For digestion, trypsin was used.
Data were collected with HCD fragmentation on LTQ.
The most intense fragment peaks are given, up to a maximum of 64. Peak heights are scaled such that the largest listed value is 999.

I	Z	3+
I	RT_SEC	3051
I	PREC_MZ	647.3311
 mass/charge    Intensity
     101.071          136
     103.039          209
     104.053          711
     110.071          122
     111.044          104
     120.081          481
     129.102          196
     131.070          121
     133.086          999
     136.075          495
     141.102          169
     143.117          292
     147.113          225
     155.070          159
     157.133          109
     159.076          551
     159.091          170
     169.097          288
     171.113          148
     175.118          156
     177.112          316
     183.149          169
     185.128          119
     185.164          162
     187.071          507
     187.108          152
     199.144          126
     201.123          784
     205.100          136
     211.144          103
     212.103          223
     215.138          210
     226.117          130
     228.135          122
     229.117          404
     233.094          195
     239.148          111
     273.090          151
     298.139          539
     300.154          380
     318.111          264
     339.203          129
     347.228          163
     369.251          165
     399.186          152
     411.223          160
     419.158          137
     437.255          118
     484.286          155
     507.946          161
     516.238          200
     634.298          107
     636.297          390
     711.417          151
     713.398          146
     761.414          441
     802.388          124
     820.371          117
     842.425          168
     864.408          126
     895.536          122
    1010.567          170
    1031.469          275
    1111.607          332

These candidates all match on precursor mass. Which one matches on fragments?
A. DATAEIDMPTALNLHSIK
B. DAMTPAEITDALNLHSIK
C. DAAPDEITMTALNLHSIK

The answer is B, DAMTPAEITDALNLHSIK. How many b and y ions does each candidate match? 6 for A, 11 for B and 6 for C.

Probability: 99%
Peak identities:
104.05  immonium M
159.08  a2
298.14  internal PAE
187.07  b2
761.41  y14²⁺
300.15  internal DAL
1111.61  y10
318.11  b3
147.11  y1
129.10  y1-H2O
1010.57  y9
347.23  y3
411.22  internal PAEI
484.29  y4
399.19  internal TPAE
711.42  y6
419.16  b4
895.54  y8
110.07  immonium H